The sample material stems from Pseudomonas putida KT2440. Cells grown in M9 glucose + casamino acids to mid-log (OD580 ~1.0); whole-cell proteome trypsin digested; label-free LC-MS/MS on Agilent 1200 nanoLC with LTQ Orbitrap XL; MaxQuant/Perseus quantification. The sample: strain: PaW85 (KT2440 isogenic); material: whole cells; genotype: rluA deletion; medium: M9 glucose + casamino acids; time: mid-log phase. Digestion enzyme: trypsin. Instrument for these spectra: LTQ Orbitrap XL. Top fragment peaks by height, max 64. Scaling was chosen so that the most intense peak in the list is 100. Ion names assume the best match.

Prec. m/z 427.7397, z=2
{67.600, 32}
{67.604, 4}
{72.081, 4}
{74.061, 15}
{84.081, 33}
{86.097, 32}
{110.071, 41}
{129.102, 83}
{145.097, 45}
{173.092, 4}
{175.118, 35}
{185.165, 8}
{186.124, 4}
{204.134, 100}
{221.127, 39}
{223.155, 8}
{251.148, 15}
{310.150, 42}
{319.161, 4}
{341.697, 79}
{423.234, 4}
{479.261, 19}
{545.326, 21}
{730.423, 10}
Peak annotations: 204.134 y2; 319.161 y3; 545.326 y5; 341.697 y6 2+; 173.092 b2; 310.150 b3; 423.234 b4; 129.102 y1-H2O; 186.124 y2-H2O; 74.061 a1; 145.097 a2; 223.155 int. HL-CO; 251.148 int. HL; 479.261 int. HLID; 84.081 immonium K-NH3; 86.097 immonium L/I; 110.071 immonium H
Peptide call: TAHLIDGK (confidence 98%)
Formula: C37H63N11O12 | Calculated mass: 853.4658 Da | Precursor mass error: -1.1 ppm | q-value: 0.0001 | Neutral mass: 853.465 Da | Stretches of unproven order: T1-A2, G7-K8